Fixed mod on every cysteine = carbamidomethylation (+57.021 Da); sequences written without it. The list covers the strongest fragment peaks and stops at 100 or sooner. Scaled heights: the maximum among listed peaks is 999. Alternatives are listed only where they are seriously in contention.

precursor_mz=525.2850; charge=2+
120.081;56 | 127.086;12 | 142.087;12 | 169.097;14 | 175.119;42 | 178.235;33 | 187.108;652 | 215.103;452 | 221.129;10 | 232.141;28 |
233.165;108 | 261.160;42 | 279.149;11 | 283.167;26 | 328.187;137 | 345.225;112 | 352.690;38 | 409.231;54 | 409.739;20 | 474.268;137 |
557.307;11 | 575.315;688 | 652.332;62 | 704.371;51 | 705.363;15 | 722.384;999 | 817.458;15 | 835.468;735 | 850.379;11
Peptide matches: {"DVLFTELGR": "almost certain"}
Modified residues: none | Molecular formula: C47H76N12O15 | Precursor error: +0.1 ppm | Intensity explained: 95% | Backbone bonds with an ion: 7 of 8 | From protein: Phenylalanine--tRNA ligase beta subunit (LOC113507104, A0A7E5WY30) | Species: Trichoplusia ni | Residues the ladder does not order: D1-V2
Interpreted peaks:
m/z 120.081: imm F
m/z 175.119: y1
m/z 187.108: a2
m/z 215.103: b2
m/z 232.141: y2
m/z 233.165: int LF-28
m/z 261.160: int LF
m/z 328.187: b3
m/z 345.225: y3
m/z 352.690: y6-18^2
m/z 409.231: y7-18^2
m/z 474.268: y4
m/z 557.307: y5-18
m/z 575.315: y5
m/z 704.371: y6-18
m/z 705.363: y6-17
m/z 722.384: y6
m/z 817.458: y7-18
m/z 835.468: y7

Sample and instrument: Species in the dataset: Spodoptera frugiperda and Trichoplusia ni. Conditions of this sample: strain: High Five; material: cells; extract: tryptic peptides, high pH reversed-phase prefractionated; method: MaxQuant Andromeda peak list, HCD FTMS. The protease used was trypsin. Where isotope peaks gave a fragment's charge, it was converted to its singly charged m/z.